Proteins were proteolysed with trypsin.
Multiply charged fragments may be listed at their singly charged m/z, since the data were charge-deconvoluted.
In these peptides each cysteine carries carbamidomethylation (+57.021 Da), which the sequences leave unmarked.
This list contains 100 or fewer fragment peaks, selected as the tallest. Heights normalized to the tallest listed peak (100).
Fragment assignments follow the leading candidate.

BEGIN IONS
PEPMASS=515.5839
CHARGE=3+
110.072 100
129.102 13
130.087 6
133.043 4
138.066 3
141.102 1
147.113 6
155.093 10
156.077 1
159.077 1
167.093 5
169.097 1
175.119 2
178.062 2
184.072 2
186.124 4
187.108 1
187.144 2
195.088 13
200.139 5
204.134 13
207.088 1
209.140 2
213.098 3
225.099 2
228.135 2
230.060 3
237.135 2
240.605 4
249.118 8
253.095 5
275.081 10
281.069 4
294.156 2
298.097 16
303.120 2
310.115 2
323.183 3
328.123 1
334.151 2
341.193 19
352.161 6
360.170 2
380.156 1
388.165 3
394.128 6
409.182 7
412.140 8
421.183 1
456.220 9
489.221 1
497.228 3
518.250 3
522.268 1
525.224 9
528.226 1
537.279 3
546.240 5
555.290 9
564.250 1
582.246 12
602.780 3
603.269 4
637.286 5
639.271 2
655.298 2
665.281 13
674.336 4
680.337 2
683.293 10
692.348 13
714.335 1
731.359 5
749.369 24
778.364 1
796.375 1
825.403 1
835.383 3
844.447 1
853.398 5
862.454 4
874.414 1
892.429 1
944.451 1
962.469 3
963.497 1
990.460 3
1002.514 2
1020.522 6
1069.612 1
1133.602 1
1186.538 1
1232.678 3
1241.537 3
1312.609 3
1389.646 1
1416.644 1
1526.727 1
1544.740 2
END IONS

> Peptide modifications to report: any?
Negative.

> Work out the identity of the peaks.
* 147.113 = y1 +K
* 204.134 = y2 +G
* 341.193 = y3 +H
* 456.220 = y4 +D
* 555.290 = y5 +V
* 692.348 = y6 +H
* 749.369 = y7 +G
* 862.454 = y8 +I
* 963.497 = y9 +T
* 1020.522 = y10 +G
* 1133.602 = y11 +I
* 298.097 = b2 +HC
* 412.140 = b3 +N
* 525.224 = b4 +I
* 582.246 = b5 +G
* 683.293 = b6 +T
* 796.375 = b7 +I
* 853.398 = b8 +G
* 990.460 = b9 +H
* 602.780 = b11^2 +VD
* 129.102 = y1-H2O
* 130.087 = y1-NH3
* 186.124 = y2-H2O
* 187.108 = y2-NH3
* 323.183 = y3-H2O
* 537.279 = y5-H2O
* 674.336 = y6-H2O
* 731.359 = y7-H2O
* 844.447 = y8-H2O
* 1002.514 = y10-H2O
* 394.128 = b3-H2O
* 665.281 = b6-H2O
* 778.364 = b7-H2O
* 835.383 = b8-H2O
* 1186.538 = b11-H2O
* 497.228 = a4
* 655.298 = a6
* 825.403 = a8
* 962.469 = a9
* 1544.740 = prec
* 159.077 = int GT
* 167.093 = int GH-CO
* 195.088 = int GH
* 200.139 = int NI-CO
* 209.140 = int HV-CO
* 225.099 = int DH-CO
* 228.135 = int NI
* 237.135 = int HV
* 253.095 = int DH
* 275.081 = int CN
* 294.156 = int GHV
* 310.115 = int DHG
* 352.161 = int HVD
* 388.165 = int CNI
* 409.182 = int GHVD
* 489.221 = int HVDH
* 110.072 = H immonium
* 133.043 = C(cam) immonium

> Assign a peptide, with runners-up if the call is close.
HCNIGTIGHVDHGK
Reliability: 99%